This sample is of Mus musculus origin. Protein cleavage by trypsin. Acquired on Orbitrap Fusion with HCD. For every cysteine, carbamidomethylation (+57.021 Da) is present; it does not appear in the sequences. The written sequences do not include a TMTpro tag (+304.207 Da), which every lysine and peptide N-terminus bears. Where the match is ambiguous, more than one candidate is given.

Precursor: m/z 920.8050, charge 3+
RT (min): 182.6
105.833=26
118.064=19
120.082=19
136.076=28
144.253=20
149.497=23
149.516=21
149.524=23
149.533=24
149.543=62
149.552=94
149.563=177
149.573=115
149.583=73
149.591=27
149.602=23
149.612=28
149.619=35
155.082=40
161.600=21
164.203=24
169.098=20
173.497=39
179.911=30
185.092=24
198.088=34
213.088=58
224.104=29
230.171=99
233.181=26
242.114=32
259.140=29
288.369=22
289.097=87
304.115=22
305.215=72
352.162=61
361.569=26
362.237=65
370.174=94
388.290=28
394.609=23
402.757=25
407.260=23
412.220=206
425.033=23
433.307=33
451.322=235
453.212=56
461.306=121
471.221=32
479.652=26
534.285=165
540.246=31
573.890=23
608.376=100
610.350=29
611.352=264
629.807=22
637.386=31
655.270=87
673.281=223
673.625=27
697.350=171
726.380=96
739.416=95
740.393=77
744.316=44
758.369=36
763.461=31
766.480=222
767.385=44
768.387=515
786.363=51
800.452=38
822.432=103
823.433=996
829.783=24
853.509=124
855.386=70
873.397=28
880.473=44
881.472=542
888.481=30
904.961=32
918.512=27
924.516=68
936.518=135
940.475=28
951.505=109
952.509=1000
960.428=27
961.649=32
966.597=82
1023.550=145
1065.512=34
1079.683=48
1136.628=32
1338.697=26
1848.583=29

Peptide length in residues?
21 amino acid residues.

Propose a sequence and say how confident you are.
GGDYALAPGSQTSDLSLPDCK (0.99)

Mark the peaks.
- 136.08: imm. Y
- 155.08: int(PG)
- 169.10: int(AP)
- 185.09: int(PD-CO)
- 213.09: int(PD)
- 224.10: int(PGS-H2O)
- 242.11: int(PGS)
- 304.12: int(TSD)
- 305.22: tag ion
- 362.24: b1
- 370.17: int(PGSQ)
- 412.22: y4^2
- 433.31: y1-H2O
- 451.32: y1
- 471.22: int(PGSQT)
- 534.29: b3
- 611.35: y2
- 697.35: b4
- 726.38: y3
- 740.39: a5
- 768.39: b5
- 823.43: y4
- 881.47: b6
- 904.96: y14^2
- 918.51: y5-H2O
- 924.52: a7
- 936.52: y5
- 940.48: y15^2
- 952.51: b7
- 1023.55: y6
- 1136.63: y7
- 1338.70: y9

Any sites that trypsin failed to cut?
None present.

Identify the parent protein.
H-2 class I histocompatibility antigen, K-Q alpha chain (H2-K1, P14428), residues 298 to 318 (not unique: other genes encoding it, 2).